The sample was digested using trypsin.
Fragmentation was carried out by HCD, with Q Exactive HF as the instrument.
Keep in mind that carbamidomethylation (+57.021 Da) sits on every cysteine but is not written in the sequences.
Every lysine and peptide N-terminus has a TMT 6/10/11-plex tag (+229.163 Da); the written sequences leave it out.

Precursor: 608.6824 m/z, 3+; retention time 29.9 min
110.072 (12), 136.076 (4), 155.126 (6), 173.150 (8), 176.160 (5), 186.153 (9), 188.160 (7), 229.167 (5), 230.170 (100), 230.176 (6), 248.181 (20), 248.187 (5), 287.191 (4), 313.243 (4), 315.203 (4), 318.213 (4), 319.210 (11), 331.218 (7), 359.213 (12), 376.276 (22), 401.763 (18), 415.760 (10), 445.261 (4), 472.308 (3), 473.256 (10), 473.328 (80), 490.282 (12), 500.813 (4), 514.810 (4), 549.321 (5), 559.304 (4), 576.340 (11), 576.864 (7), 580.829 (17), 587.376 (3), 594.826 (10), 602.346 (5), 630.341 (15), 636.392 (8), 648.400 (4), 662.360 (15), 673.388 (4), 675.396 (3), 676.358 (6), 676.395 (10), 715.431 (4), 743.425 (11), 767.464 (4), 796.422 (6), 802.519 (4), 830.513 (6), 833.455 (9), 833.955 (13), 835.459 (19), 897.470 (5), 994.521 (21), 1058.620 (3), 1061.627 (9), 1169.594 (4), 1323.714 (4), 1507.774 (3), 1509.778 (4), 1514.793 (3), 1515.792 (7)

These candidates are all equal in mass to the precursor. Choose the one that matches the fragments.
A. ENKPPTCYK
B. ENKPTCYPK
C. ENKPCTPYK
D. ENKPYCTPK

It's B: ENKPTCYPK. Per candidate, the matched b and y ions number 8 for A, 14 for B, 10 for C and 10 for D.

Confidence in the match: 99%
Ions assigned: imm. Y = 136.076, tag ion = 230.170, a1 = 331.218, b1 = 359.213, y1 = 376.276, b3^2 = 415.760, a2 = 445.261, b2 = 473.256, y2 = 473.328, b5^2 = 514.810, b6^2 = 594.826, y3 = 636.392, b7^2 = 676.358, y7^2 = 676.395, y4 = 796.422, a3 = 802.519, b3 = 830.513, y5 = 897.470, y6 = 994.521